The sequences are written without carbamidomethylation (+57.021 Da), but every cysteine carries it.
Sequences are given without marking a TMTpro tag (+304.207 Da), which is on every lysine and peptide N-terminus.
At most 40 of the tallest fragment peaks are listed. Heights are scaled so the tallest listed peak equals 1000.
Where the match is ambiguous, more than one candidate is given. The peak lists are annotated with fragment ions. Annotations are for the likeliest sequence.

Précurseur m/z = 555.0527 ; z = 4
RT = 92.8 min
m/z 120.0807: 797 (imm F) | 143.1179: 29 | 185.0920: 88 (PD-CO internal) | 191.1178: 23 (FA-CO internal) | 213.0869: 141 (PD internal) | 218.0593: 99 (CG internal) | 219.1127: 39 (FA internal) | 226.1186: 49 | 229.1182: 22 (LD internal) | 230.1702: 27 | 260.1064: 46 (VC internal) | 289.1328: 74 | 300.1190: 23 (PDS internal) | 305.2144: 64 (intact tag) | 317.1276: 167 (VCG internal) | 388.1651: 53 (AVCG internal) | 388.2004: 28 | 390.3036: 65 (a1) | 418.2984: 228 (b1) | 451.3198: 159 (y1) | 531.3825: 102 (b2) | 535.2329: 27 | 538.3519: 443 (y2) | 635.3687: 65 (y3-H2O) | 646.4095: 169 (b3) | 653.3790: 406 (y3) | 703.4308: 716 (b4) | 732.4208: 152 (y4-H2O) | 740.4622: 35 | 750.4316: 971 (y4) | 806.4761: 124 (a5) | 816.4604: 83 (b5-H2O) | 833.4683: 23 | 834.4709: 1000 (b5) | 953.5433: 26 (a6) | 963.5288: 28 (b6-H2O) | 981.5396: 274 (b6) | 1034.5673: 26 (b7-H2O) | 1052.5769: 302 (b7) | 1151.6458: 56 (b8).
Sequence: ILDGMFAVCGVPDSK
Est. probability: 0.99
Other candidates: n/a
Modifications: only the fixed ones; Molecular formula: C86[13C]14H163N19[15N]4O28S2; Calculated monoisotopic mass: 2216.1830 Da; From protein: Histidine--tRNA ligase, cytoplasmic (Hars1, Q4QQV4); Organism: Rattus norvegicus; Measured neutral mass: 2216.182 Da

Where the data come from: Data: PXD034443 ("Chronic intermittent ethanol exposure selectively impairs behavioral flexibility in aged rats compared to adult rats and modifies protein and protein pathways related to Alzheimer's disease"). The analysed material came from Rattus norvegicus. The sample: material: hippocampus; time: aged (70 weeks old at start); tmt mix: ethanol gavage and water gavage rats; fraction: 13. The proteins had been digested by trypsin. Acquisition was done on Q Exactive HF.